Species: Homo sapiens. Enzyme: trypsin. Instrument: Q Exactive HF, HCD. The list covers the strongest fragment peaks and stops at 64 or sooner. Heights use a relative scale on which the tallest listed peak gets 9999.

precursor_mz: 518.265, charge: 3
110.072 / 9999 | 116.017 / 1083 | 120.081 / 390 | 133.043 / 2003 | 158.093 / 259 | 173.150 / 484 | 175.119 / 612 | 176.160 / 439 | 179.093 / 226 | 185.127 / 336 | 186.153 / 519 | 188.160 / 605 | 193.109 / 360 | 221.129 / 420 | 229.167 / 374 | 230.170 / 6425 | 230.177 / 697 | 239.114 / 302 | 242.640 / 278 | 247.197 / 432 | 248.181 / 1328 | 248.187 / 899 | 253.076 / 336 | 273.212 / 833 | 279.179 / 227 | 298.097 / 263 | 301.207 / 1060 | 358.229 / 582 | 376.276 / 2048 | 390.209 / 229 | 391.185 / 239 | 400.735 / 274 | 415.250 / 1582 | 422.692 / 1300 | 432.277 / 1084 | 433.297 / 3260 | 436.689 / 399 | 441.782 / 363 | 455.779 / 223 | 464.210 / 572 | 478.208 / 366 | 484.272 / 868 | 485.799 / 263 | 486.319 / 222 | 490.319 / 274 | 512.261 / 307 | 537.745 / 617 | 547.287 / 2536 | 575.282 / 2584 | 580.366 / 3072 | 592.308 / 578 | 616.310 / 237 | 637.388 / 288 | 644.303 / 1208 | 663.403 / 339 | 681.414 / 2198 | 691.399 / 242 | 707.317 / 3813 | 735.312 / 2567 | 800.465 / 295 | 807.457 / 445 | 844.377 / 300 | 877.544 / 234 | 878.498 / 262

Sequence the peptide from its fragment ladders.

The precursor ion (m/z 518.265, charge 3+) has a neutral mass of 1551.773 Da.

y fragments, read from the C-terminus, starting with one water and one proton (19.018):
y1 376.276: +357.258 = K(+229.16)
y2 433.297: +57.021 = G
y3 580.366: +147.069 = F
y4 681.414: +101.048 = T
Delta (MH+ - last y): 871.37 = residues left unassigned

Start at 1.007 (a proton) and follow the b series from the N-terminus:
b1 301.207: +300.200 = A with the terminal +229.16
b2 358.229: +57.022 = G
b3 415.250: +57.021 = G
b4 575.282: +160.032 = C(+57.02)
b5 735.312: +160.030 = C(+57.02)

Across the two ladders, b 735.312 to the complement of y 681.414: 137.06 = H

The peptide in the match is [+229.1629]-AGGC[+57.0215]C[+57.0215]HTFGK[+229.1629], at 1551.769 Da by calculation.

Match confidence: very strong, 99%
Ions assigned: immonium H (110.072), immonium F (120.081), immonium C(cam) (133.043), whole tag (230.170), int. HT (239.114), a1 (273.212), int. C[+57.0215]H (298.097), b1 (301.207), b2 (358.229), y1 (376.276), y5-H2O++ (400.735), b3 (415.250), y2 (433.297), b6++ (436.689), b7-H2O++ (478.208), parent-H2O+++ (512.261), a4 (547.287), b4 (575.282), y3 (580.366), y4-H2O (663.403), y4 (681.414), a5 (707.317), b5 (735.312), y5-H2O (800.465)